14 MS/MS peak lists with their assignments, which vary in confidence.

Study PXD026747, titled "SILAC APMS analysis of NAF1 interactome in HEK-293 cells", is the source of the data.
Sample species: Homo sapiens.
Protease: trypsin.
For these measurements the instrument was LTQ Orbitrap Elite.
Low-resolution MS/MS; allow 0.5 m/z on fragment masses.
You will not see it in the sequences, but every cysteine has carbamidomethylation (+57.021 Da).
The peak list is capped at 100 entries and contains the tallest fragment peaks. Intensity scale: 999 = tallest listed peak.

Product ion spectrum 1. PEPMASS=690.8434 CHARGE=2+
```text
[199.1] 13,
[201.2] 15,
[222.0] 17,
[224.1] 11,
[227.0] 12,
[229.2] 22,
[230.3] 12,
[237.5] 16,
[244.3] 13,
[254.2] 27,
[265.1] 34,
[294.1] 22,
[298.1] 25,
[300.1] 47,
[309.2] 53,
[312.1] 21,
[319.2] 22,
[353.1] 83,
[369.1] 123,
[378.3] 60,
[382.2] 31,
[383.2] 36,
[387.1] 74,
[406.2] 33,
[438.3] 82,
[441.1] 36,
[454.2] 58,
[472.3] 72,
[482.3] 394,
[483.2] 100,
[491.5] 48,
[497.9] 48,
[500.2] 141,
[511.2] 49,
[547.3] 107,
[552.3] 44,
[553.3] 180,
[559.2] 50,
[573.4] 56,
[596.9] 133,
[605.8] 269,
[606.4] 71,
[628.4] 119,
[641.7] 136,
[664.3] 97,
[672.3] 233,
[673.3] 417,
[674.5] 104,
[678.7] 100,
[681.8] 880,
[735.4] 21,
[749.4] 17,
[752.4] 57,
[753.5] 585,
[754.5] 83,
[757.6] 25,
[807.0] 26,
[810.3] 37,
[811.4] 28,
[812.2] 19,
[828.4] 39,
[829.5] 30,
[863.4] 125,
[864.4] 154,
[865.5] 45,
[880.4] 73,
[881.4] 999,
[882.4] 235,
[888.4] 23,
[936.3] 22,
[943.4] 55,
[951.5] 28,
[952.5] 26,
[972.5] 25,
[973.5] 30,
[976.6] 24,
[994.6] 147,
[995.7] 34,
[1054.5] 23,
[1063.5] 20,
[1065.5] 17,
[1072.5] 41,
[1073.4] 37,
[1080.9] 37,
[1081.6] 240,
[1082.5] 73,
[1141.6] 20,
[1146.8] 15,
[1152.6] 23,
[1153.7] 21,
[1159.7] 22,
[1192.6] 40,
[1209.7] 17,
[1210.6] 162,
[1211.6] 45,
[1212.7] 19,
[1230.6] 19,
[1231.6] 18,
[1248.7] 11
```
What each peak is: y3 = 309.2; y4 = 438.3; y5 = 553.3; y7 = 753.5; y8 = 881.4; y9 = 994.6; y9++ = 497.9; y10 = 1081.6; y11 = 1210.6; y11++ = 605.8; b3 = 300.1; b4 = 387.1; b5 = 500.2; b6 = 628.4; b8 = 828.4; b9 = 943.4; b10 = 1072.5; b11 = 1159.7; y6-H2O = 664.3; y7-H2O = 735.4; y8-H2O = 863.4; y8-NH3 = 864.4; y9-H2O = 976.6; y10-H2O = 1063.5; y11-H2O = 1192.6; y11-H2O++ = 596.9; b4-H2O = 369.1; b5-H2O = 482.3; b10-H2O = 1054.5; b11-H2O = 1141.6; a5 = 472.3; precursor-H2O++ = 681.8; b5-H2O iso1 = 483.2; y7 iso1 = 754.5; y8-NH3 iso1 = 865.5; y8 iso1 = 882.4; y9 iso1 = 995.7; y10 iso1 = 1082.5; y11 iso1 = 1211.6
Putative peptide: AVESIQAEDESAK[Label:2H(4)], probability 0.99
Precursor mass error: +0.3 ppm
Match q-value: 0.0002
Protein: E3 ubiquitin-protein transferase MAEA (MAEA, Q7L5Y9)
Order not shown by the fragments: A1-V2, A7-E8, A12-K13

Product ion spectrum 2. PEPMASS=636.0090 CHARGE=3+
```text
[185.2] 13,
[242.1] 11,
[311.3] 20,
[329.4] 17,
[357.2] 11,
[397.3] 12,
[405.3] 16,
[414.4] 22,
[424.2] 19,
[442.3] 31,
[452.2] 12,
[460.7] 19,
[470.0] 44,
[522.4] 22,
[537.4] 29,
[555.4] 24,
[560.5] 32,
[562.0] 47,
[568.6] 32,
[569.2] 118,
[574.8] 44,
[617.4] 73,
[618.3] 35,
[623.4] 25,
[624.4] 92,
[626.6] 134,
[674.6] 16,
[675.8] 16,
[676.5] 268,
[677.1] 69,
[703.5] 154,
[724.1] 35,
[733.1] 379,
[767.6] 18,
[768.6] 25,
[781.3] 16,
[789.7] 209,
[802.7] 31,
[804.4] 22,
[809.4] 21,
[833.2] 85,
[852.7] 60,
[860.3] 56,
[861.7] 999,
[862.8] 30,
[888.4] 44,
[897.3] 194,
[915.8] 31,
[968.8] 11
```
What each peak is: y7 = 809.4; y10++ = 562.0; y12++ = 676.5; y13++ = 733.1; y14++ = 789.7; y15++ = 833.2; y16++ = 861.7; y16+++ = 574.8; y17++ = 897.3; b5 = 442.3; b6 = 555.4; b6-H2O = 537.4
Putative peptide: LAGSLLTQALESHAEGFR[Label:13C(6)], probability 0.99
Precursor mass error: +0.0 ppm
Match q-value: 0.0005
Protein: Mannosyl-oligosaccharide glucosidase (MOGS, Q13724)
Order not shown by the fragments: T7-Q8, A9-E11, S12-R18

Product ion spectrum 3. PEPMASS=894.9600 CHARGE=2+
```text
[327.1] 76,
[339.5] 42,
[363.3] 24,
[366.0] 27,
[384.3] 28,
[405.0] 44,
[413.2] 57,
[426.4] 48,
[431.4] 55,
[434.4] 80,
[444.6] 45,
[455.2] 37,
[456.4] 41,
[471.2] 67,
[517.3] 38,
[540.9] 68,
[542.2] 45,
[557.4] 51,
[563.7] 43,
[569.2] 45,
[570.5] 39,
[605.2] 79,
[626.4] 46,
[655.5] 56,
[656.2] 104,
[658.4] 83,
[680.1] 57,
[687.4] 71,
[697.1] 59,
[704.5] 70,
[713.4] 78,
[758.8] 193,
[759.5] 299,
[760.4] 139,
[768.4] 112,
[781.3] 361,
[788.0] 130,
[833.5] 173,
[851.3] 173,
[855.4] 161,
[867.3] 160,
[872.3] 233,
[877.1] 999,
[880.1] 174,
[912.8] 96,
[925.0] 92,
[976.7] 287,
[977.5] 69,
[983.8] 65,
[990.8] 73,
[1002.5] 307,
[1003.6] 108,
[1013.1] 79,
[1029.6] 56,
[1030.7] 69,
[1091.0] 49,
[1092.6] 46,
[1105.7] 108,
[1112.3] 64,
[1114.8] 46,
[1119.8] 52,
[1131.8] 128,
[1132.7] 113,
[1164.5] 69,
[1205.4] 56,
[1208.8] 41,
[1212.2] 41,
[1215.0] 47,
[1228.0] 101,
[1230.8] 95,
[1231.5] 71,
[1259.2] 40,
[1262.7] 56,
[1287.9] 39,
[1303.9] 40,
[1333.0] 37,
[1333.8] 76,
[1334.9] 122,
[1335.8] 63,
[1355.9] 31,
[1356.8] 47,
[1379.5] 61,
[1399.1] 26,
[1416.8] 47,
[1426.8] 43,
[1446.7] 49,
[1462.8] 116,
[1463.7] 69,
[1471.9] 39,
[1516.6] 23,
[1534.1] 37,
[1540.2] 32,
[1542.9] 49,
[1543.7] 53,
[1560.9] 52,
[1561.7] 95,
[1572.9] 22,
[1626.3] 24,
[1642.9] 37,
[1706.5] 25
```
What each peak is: y3 = 363.3; y4 = 434.4; y7 = 759.5; y9 = 976.7; y10 = 1105.7; y12 = 1334.9; y13 = 1462.8; y14 = 1561.7; y14++ = 781.3; b5 = 570.5; b13 = 1426.8; a9 = 1002.5; y7 iso1 = 760.4; y9 iso1 = 977.5; y12 iso1 = 1335.8; y13 iso1 = 1463.7
Putative peptide: VQVQDNEGCPVEALVK[Label:2H(4)], probability 0.99
Precursor mass error: +1.6 ppm
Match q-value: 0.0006
Protein: Filamin-A (FLNA, P21333)
Order not shown by the fragments: V1-Q2, G8-C9, P10-E12, L14-K16

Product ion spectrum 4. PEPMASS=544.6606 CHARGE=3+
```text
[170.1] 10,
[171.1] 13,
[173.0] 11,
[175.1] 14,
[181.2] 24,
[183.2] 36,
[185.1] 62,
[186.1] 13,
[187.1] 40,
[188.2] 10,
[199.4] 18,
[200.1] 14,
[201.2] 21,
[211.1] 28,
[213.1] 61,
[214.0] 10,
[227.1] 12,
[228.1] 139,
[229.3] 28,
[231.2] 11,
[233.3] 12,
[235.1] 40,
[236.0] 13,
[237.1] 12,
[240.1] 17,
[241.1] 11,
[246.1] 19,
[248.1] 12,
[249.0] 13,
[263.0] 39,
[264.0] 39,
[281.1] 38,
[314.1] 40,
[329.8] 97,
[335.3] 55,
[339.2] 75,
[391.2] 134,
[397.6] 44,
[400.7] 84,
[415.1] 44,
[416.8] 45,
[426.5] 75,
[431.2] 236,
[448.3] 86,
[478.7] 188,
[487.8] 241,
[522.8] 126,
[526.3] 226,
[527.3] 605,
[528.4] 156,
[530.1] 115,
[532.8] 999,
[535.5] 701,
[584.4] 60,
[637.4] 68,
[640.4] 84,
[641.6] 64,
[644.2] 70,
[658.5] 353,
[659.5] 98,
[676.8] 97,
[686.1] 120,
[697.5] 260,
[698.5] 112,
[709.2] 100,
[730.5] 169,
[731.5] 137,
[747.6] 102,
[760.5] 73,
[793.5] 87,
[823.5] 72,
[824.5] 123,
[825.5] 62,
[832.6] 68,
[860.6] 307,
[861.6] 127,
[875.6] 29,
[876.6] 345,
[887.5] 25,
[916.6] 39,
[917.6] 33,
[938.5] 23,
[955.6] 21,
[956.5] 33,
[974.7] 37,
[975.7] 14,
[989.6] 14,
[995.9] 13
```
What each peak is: y6 = 658.5; y6++ = 329.8; y8 = 832.6; y8++ = 416.8; b2 = 201.2; b6 = 637.4; b7++ = 400.7; b8 = 887.5; b9++ = 487.8; y6-H2O = 640.4; b2-H2O = 183.2; b9-H2O++ = 478.7; b10-H2O++ = 527.3; y6 iso1 = 659.5
Putative peptide: TVHSVLYSSPAILLK[Label:2H(4)], probability 0.99
Precursor mass error: +0.2 ppm
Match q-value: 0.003
Protein: Polypeptide N-acetylgalactosaminyltransferase 3 (GALNT3, Q14435)
Order not shown by the fragments: T1-V2, H3-L6, P10-K15

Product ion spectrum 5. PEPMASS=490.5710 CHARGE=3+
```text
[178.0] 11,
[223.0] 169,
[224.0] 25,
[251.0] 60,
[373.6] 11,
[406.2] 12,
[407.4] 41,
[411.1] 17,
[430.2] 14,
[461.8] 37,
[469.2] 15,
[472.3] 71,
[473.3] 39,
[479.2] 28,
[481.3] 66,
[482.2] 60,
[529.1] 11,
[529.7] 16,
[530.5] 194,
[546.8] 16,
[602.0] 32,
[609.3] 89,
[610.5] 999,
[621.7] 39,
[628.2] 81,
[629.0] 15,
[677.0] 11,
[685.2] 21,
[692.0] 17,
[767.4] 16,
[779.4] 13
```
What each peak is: y10++ = 530.5; y11++ = 610.5; y12+++ = 461.8; b2 = 251.0; a2 = 223.0
Putative peptide: SYCAEIAHNVSSK[Label:2H(4)], probability 0.99
Precursor mass error: -0.5 ppm
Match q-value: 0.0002
Protein: Large ribosomal subunit protein eL32 (RPL32, P62910)
Order not shown by the fragments: A4-K13

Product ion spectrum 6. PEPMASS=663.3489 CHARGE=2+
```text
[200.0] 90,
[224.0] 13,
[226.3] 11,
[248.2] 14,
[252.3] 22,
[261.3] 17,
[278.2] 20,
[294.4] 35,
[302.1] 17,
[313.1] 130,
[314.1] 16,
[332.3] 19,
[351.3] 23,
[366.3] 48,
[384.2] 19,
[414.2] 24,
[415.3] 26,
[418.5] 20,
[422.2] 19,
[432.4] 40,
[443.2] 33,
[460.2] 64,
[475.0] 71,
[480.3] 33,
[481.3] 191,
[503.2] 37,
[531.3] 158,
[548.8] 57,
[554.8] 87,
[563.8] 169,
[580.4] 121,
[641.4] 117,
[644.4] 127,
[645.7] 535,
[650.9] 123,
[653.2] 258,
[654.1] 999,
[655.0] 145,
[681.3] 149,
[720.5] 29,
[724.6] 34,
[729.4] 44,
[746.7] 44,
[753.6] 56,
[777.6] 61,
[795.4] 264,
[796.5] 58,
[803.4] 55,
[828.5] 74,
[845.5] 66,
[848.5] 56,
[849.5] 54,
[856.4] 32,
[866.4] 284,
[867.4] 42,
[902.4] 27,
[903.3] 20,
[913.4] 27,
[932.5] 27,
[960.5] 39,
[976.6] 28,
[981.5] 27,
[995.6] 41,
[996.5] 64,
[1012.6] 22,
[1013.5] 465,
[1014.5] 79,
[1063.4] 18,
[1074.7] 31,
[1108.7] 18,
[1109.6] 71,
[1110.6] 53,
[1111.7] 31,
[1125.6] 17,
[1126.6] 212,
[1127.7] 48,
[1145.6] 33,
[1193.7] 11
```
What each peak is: y2 = 252.3; y3 = 366.3; y4 = 481.3; y5 = 580.4; y6 = 681.3; y7 = 795.4; y8 = 866.4; y9 = 1013.5; y10 = 1126.6; y10++ = 563.8; b2 = 200.0; b3 = 313.1; b4 = 460.2; b5 = 531.3; b8 = 845.5; b9 = 960.5; b11 = 1145.6; y8-H2O = 848.5; y9-H2O = 995.6; y9-NH3 = 996.5; y10-NH3 = 1109.6; y10-H2O++ = 554.8; b4-NH3 = 443.2; b7-NH3 = 729.4; b8-NH3 = 828.5; a5 = 503.2; a9 = 932.5; precursor-H2O++ = 654.1; y7 iso1 = 796.5; y8 iso1 = 867.4; y9 iso1 = 1014.5; y10-NH3 iso1 = 1110.6
Putative peptide: AQIFANTVDNAR[Label:13C(6)], probability 0.99
Precursor mass error: +0.1 ppm
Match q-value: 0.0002
Protein: Keratin, type I cytoskeletal 18 (KRT18, P05783)
Order not shown by the fragments: A1-Q2

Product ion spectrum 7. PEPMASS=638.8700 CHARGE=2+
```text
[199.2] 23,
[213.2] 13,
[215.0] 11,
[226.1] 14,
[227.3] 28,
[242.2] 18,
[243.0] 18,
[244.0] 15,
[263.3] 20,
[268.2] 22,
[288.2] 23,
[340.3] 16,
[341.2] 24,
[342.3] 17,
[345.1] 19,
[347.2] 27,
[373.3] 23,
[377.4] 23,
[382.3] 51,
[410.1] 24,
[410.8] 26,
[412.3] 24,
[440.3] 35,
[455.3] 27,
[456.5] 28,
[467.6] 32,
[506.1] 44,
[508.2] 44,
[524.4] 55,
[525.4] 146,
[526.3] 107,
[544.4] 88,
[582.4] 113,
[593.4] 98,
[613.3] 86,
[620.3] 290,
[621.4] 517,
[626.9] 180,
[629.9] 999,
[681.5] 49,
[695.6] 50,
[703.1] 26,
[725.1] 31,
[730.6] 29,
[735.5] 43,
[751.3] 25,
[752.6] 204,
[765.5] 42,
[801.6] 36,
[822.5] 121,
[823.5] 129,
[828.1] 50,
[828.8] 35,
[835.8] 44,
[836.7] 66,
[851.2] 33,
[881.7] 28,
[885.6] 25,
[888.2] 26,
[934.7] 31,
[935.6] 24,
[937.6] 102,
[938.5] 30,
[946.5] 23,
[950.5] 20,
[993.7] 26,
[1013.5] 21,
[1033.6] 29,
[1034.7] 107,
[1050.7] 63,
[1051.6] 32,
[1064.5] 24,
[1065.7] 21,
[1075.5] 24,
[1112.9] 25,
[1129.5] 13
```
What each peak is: y2 = 268.2; y3 = 382.3; y6 = 695.6; y7 = 752.6; y8 = 823.5; y8++ = 412.3; y9 = 937.6; y10 = 1050.7; b2 = 227.3; b3 = 340.3; b5 = 525.4; b6 = 582.4; y7-NH3 = 735.5; y10-NH3 = 1033.6; b8-NH3 = 765.5; a2 = 199.2; precursor-H2O++ = 629.9; y9 iso1 = 938.5; y10 iso1 = 1051.6
Putative peptide: ILLNAGAEINSR[Label:13C(6)], probability 0.99
Precursor mass error: +1.0 ppm
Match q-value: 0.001
Order not shown by the fragments: A7-I9, S11-R12

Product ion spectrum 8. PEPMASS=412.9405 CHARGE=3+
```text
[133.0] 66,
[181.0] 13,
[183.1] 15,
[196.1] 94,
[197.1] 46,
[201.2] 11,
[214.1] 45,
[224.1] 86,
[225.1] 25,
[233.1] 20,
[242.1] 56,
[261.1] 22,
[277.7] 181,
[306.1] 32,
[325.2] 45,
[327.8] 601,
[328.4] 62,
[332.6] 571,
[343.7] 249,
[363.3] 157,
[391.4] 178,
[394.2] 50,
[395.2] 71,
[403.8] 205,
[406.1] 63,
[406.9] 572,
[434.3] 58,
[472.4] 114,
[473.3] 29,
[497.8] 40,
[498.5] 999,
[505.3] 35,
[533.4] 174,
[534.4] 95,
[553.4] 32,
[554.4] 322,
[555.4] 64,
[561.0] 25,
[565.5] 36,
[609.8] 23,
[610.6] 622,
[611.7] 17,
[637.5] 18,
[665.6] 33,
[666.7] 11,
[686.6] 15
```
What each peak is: y4 = 554.4; y4++ = 277.7; y5++ = 343.7; y8++ = 498.5; y8+++ = 332.6; b2 = 242.1; b8++ = 472.4; b2-H2O = 224.1; b4-H2O = 434.3; b5-H2O = 533.4; a2 = 214.1; precursor-H2O+++ = 406.9; y4 iso1 = 555.4
Putative peptide: QLPLVK[Label:2H(4)]PYLR[Label:13C(6)], probability 0.99
Precursor mass error: -0.2 ppm
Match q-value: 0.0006
Order not shown by the fragments: Q1-L2, P3-V5, P7-Y8, L9-R10

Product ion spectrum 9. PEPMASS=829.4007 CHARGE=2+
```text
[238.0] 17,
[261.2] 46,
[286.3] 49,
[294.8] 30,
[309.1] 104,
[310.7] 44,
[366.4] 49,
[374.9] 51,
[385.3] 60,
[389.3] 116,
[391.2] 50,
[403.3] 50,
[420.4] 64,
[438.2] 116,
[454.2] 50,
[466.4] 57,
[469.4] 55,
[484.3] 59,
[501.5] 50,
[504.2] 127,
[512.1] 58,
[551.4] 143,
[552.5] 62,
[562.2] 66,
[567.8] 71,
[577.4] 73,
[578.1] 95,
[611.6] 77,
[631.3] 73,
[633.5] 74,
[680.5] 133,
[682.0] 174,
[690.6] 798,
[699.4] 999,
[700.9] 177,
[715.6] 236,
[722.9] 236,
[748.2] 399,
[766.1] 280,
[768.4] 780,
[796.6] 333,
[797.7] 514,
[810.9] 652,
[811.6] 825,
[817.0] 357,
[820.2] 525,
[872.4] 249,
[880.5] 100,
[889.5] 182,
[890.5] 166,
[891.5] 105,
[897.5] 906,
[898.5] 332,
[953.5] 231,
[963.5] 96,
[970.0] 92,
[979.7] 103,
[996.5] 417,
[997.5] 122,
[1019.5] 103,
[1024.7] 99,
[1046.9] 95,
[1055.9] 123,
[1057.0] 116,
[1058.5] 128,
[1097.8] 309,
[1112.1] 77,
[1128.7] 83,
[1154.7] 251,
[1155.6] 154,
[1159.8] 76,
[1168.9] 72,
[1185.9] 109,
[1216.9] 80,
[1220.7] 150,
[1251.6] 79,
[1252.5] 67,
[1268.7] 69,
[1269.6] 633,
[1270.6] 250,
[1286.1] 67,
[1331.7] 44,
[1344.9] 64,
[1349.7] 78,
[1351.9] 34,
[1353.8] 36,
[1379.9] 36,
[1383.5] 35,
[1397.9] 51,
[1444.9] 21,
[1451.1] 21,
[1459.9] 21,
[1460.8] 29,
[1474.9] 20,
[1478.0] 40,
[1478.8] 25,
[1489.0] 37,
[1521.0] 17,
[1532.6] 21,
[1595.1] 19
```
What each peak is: y2 = 309.1; y3 = 438.2; y4 = 551.4; y6 = 768.4; y7 = 897.5; y8 = 996.5; y9 = 1097.8; y10 = 1154.7; y10++ = 578.1; y11 = 1269.6; y12++ = 699.4; b2 = 261.2; b3 = 389.3; b4 = 504.2; b8 = 890.5; b11 = 1220.7; b12 = 1349.7; y3-H2O = 420.4; y11-H2O = 1251.6; b8-H2O = 872.4; b12-H2O = 1331.7; precursor-H2O++ = 820.2; y4 iso1 = 552.5; b8 iso1 = 891.5; y7 iso1 = 898.5; y8 iso1 = 997.5; y10 iso1 = 1155.6; y11 iso1 = 1270.6
Putative peptide: FLQDGTVEGCLEQR[Label:13C(6)], probability 0.99
Precursor mass error: -0.3 ppm
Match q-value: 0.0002
Protein: C2 domain-containing protein 5 (C2CD5, Q86YS7)
Order not shown by the fragments: F1-L2, G9-C10, Q13-R14

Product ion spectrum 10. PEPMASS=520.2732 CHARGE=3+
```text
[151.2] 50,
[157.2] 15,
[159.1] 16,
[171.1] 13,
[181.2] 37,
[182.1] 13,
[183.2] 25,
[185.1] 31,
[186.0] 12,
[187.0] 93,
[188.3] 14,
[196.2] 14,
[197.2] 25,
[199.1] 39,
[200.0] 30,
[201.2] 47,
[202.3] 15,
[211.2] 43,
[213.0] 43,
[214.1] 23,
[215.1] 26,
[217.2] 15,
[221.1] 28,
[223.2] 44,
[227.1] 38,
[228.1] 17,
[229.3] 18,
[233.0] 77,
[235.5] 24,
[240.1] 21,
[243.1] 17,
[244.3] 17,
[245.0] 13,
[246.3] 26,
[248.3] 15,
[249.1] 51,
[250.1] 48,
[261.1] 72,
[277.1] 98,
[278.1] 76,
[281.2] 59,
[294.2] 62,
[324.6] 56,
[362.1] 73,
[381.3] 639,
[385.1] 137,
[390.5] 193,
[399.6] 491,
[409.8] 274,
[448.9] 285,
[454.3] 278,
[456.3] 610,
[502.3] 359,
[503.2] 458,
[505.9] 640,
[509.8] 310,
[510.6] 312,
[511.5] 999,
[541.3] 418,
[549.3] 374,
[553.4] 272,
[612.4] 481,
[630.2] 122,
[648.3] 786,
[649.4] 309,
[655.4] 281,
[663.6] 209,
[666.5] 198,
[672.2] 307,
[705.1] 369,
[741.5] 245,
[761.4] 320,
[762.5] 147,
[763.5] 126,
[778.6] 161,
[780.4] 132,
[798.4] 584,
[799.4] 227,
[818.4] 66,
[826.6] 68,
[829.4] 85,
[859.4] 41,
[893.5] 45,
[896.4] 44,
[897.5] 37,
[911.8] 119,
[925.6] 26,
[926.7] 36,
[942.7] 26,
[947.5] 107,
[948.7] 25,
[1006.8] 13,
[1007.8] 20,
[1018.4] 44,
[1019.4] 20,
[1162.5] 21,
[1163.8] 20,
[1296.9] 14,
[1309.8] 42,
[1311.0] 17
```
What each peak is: y1 = 151.2; y3++ = 199.1; y4 = 454.3; y5 = 541.3; y6 = 612.4; y7 = 741.5; y8 = 798.4; y8++ = 399.6; y9++ = 456.3; y10++ = 505.9; b6 = 549.3; b7 = 648.3; b8 = 761.4; b8++ = 381.3; b9 = 818.4; b9++ = 409.8; b10 = 947.5; b11 = 1018.4; b11++ = 509.8; b12++ = 553.4; b13 = 1162.5; b14++ = 655.4; b15++ = 705.1; y8-H2O = 780.4; y9-H2O = 893.5; b5-NH3 = 385.1; b7-H2O = 630.2; b7 iso1 = 649.4; b8 iso1 = 762.5; y8 iso1 = 799.4; b10 iso1 = 948.7; b11 iso1 = 1019.4
Putative peptide: SGGEAFVLGEASGFVK[Label:2H(4)], probability 0.99
Precursor mass error: +0.1 ppm
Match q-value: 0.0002
Protein: Sorting nexin-18 (SNX18, Q96RF0)
Order not shown by the fragments: S1-F6

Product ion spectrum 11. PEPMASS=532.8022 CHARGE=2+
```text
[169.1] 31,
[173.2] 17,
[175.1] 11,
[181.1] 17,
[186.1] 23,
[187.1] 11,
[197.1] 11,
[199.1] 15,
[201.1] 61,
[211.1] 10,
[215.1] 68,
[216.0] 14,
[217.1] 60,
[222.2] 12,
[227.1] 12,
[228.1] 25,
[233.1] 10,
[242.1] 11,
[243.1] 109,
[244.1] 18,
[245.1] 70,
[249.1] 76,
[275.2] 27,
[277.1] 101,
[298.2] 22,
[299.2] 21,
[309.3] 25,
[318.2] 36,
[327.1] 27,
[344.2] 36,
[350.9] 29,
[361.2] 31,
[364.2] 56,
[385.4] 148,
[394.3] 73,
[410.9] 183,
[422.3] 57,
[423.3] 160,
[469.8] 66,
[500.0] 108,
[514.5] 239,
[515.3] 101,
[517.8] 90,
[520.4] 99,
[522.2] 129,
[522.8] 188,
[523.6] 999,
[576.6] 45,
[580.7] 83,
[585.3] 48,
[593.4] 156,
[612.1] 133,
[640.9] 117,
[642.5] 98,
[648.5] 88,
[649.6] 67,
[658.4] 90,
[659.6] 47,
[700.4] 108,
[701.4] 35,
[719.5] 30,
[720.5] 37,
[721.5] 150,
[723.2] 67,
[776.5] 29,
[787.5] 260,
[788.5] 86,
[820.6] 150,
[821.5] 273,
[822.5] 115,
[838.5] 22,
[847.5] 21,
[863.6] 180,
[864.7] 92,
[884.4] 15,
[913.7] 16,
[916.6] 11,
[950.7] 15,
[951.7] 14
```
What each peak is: y2 = 309.3; y3 = 423.3; y5 = 593.4; y6 = 721.5; y6++ = 361.2; y7 = 820.6; y7++ = 410.9; b2 = 245.1; b3 = 344.2; b6 = 642.5; a2 = 217.1; precursor-H2O++ = 523.6
Putative peptide: LMVQAVNQR[Label:13C(6)], probability 0.99
Precursor mass error: -0.5 ppm
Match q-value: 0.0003
Protein: Palladin (PALLD, Q8WX93)
Order not shown by the fragments: L1-M2, A5-V6, Q8-R9

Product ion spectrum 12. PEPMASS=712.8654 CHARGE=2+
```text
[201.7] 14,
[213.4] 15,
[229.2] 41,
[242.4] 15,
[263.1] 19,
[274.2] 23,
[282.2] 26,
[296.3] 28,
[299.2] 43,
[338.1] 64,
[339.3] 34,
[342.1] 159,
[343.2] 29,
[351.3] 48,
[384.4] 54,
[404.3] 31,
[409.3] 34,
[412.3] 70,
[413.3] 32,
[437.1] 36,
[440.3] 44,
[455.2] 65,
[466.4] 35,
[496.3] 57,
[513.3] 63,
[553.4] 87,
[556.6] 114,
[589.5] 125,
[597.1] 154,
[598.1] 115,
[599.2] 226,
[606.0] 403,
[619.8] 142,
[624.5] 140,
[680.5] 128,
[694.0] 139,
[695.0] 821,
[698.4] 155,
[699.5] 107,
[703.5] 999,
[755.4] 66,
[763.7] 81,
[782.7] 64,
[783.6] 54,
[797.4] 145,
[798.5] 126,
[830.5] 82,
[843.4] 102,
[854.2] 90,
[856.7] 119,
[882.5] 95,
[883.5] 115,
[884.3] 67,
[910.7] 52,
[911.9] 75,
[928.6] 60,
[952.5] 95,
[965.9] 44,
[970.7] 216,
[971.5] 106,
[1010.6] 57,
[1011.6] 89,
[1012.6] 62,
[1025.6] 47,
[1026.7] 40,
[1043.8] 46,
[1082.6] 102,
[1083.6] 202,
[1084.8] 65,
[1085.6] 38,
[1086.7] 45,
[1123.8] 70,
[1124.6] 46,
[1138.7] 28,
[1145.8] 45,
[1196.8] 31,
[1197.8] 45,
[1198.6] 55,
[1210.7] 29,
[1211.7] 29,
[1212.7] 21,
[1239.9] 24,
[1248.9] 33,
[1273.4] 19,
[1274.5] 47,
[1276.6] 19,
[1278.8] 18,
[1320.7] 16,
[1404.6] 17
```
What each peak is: y3 = 409.3; y5 = 624.5; y6 = 755.4; y7 = 856.7; y8 = 970.7; y9 = 1083.6; y10 = 1196.8; y10++ = 599.2; b2 = 229.2; b3 = 342.1; b4 = 455.2; b10 = 1145.8; b11 = 1274.5; y8-H2O = 952.5; precursor-H2O++ = 703.5; y8 iso1 = 971.5; y9 iso1 = 1084.8
Putative peptide: DLLLNTMSQEEK[Label:2H(4)], probability 0.99
Precursor mass error: -0.3 ppm
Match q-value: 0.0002
Protein: DNA-dependent protein kinase catalytic subunit (PRKDC, P78527)
Order not shown by the fragments: D1-L2, S8-Q9

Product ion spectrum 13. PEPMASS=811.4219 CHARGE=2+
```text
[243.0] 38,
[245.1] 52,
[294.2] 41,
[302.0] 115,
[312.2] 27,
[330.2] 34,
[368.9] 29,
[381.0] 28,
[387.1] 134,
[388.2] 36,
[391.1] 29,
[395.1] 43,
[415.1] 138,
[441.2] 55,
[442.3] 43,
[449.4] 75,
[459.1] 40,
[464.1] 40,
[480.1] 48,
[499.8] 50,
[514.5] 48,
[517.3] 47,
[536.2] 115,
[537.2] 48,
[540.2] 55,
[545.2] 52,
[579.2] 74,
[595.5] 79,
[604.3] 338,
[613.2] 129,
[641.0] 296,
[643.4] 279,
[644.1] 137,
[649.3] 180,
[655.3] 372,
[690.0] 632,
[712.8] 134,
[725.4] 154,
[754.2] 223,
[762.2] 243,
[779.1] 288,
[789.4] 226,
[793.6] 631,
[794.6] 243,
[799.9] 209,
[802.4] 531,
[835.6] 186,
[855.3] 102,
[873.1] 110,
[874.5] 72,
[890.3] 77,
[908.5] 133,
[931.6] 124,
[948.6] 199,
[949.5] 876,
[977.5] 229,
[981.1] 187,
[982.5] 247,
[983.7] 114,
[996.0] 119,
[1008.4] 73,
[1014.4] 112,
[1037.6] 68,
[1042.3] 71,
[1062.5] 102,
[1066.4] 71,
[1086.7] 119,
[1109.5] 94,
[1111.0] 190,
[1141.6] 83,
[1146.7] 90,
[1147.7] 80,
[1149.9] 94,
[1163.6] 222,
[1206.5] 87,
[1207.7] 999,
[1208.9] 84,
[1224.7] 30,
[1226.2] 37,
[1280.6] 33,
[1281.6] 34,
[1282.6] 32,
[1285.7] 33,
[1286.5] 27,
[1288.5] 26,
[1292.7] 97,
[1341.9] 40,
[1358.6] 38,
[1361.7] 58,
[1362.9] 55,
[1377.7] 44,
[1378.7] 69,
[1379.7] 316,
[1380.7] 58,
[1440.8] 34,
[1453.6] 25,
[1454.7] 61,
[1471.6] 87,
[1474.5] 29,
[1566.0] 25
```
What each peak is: y2 = 294.2; y4 = 464.1; y10 = 1207.7; y10++ = 604.3; y12 = 1377.7; b2 = 245.1; b3 = 302.0; b4 = 415.1; b6 = 641.0; a4 = 387.1; a6 = 613.2; precursor-H2O++ = 802.4
Putative peptide: IMGIPEEEQMGLLR[Label:13C(6)], probability 0.98
Precursor mass error: -1.1 ppm
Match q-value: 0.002
Protein: Myosin-9 (MYH9, P35579)
Order not shown by the fragments: I1-M2, P5-E6, E7-M10, G11-L12, L13-R14

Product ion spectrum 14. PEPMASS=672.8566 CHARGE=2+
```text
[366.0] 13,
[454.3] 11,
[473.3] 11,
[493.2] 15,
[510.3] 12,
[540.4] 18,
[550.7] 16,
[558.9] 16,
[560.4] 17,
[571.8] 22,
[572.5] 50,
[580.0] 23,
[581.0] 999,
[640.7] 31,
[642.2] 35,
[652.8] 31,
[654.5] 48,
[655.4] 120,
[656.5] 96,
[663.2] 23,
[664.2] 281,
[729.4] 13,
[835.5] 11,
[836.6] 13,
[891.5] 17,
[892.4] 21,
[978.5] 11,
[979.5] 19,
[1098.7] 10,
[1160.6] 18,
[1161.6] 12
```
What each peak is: y11++ = 581.0; y11-H2O++ = 571.8
Putative peptide: ALPNNTSSSPQPK[Label:2H(4)], probability 0.80